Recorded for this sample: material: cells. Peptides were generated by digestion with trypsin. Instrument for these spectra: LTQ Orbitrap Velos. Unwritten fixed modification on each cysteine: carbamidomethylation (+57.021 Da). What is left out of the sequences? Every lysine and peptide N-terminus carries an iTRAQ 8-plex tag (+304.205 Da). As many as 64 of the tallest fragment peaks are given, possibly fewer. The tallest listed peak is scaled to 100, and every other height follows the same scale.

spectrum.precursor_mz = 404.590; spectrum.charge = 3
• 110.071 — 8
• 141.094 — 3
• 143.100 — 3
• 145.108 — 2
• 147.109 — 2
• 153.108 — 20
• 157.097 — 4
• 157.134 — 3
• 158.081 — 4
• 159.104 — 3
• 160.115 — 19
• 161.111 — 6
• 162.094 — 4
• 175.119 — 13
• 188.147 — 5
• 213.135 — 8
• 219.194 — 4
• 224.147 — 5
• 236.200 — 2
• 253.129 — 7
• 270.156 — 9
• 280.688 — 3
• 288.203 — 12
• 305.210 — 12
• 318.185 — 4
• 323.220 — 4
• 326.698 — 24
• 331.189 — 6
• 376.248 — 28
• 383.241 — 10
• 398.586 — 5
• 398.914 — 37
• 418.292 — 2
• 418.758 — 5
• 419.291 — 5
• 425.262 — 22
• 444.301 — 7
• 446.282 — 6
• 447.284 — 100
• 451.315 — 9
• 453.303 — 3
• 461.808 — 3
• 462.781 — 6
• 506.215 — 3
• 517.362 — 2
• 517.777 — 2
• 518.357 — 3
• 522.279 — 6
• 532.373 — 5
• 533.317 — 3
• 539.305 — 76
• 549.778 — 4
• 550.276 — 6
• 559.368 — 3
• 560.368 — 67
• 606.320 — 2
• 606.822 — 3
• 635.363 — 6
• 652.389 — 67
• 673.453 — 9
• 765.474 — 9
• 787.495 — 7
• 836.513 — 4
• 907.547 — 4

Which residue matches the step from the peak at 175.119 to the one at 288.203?
The separation is 113.084, consistent with leucine or isoleucine (L/I) at residue mass 113.084.

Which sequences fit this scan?
AAILNHIR, 99%

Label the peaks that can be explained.
175.119: y1, 288.203: y2, 425.262: y3, 213.135: y3^2, 539.305: y4, 270.156: y4^2, 652.389: y5, 326.698: y5^2, 765.474: y6, 383.241: y6^2, 836.513: y7, 418.758: y7^2, 376.248: b1, 447.284: b2, 560.368: b3, 673.453: b4, 787.495: b5, 462.781: b6^2, 522.279: y4-17, 635.363: y5-17, 318.185: y5-17^2, 419.291: a2, 532.373: a3, 398.586: precursor-18^3, 398.914: precursor-17^3, 110.071: imm H, 305.210: cleaved tag

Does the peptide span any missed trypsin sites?
There are none.

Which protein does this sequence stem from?
Uncharacterized protein (PHATRDRAFT_48048, B7G5T7), residues 580 to 587; it is shared, with other genes numbering 1.

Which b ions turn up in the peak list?
b1, b2, b3, b4, b5 and b6.

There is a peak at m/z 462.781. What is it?
What appears at m/z 462.781 is b6^2, namely the first 6 residues (AAILNH), charge 2+.